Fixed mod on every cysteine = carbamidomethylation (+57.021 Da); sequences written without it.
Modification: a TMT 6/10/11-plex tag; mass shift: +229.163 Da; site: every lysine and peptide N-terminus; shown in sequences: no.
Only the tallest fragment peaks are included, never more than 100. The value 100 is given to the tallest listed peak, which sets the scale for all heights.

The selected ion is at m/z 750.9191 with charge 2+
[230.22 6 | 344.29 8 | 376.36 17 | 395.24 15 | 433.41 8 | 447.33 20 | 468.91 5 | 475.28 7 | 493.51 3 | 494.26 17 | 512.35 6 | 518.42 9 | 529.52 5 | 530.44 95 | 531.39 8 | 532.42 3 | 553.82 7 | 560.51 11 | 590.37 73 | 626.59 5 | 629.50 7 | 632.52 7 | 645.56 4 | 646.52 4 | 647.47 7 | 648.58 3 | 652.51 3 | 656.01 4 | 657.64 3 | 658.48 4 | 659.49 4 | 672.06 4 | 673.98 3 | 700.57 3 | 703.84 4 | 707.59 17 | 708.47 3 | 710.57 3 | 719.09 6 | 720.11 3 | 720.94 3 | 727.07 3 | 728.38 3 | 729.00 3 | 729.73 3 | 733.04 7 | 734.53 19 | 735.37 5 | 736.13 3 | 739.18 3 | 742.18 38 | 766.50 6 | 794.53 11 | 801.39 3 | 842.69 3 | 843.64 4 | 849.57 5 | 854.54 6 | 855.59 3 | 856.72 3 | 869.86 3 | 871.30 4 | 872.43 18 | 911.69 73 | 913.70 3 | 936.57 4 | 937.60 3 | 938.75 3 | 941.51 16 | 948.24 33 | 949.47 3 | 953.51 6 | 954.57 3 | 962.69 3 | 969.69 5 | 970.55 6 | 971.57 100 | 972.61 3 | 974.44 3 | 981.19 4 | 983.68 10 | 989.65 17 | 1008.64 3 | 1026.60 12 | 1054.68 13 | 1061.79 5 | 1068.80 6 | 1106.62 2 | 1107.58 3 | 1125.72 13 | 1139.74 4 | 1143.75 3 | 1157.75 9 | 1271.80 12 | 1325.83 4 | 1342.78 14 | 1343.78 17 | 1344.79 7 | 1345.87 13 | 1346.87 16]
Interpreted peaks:
y1 +K	376.36
y3 +IA	560.51
y4 +F	707.59
y5 +F	854.54
y6 +G	911.69
y7 +D	1026.60
y8 +M	1157.75
b1 +N	344.29
b2 +M	475.28
b3 +D	590.37
b4 +G	647.47
b5 +F	794.53
b6 +F	941.51
b7 +I	1054.68
b8 +A	1125.72
y7-H2O	1008.64
y8-H2O	1139.74
b8-H2O	1107.58
a5	766.50
a2 or y2	447.33
prec-H2O++	742.18
b4 isotope	648.58
y4 isotope	708.47
y5 isotope	855.59
Shortlist:
1) NMDGFFIAK, firm
Mods: only the fixed ones
Calculated mass: 1499.8212 Da
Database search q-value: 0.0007
Protein's organism: Homo sapiens
Observed mass: 1499.824 Da
Peptide ends: one end was not made by the enzyme
Order taken from the database: none

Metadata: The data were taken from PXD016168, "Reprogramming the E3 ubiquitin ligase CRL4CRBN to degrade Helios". The biological source of the sample is Homo sapiens. Conditions of this sample: run type: fraction series; strain: Jurkat; material: cells; health: T-cell acute lymphoblastic leukemia cell line; time: 4 hours; tmt channels: vehicle (DMSO) x3, ALV1 1 µM, ALV2 1 µM; fraction: 18. The proteins had been digested by trypsin. Setup: Orbitrap Fusion Lumos, CID. Expect fragment mass errors of up to 0.5 m/z.